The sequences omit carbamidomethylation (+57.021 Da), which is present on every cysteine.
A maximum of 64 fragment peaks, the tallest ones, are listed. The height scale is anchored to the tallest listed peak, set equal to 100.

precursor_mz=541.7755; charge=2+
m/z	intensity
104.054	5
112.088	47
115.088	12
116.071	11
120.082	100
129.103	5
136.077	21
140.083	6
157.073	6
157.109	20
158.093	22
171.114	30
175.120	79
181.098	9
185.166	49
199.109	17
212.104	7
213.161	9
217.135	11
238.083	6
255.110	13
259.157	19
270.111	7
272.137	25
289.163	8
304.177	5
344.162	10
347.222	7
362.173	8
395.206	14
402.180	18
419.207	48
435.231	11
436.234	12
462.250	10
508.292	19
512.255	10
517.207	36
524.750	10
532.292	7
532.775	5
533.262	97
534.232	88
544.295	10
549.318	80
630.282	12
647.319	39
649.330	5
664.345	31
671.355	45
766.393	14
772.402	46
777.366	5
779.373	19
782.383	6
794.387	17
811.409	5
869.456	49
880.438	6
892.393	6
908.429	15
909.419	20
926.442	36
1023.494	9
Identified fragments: 175.120 is y1, 289.163 is y2, 436.234 is y3, 549.318 is y4, 664.345 is y5, 779.373 is y6, 926.442 is y7, 304.177 is b2, 419.207 is b3, 534.232 is b4, 647.319 is b5, 794.387 is b6, 908.429 is b7, 157.109 is y1-H2O, 158.093 is y1-NH3, 272.137 is y2-NH3, 532.292 is y4-NH3, 909.419 is y7-NH3, 402.180 is b3-NH3, 517.207 is b4-NH3, 777.366 is b6-NH3, 766.393 is a6, 880.438 is a7, 532.775 is prec-H2O++, 533.262 is prec-NH3++, 112.088 is imm. R-NH3, 120.082 is imm. F
Best hit: RFDDLFNR
Conf.: confident, 99%
Modified residues: none
Precursor mass error: +5.5 ppm
Explained intensity: 63%
Bond coverage: 7 of 7
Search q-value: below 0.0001
Order taken from the database: none

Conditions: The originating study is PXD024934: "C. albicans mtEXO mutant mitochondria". Organism of origin: Candida albicans. The sample: material: isolated mitochondria; extract: FASP trypsin digest. Cleavage enzyme: trypsin. Fragmentation was carried out by HCD, with LTQ Orbitrap Elite as the instrument.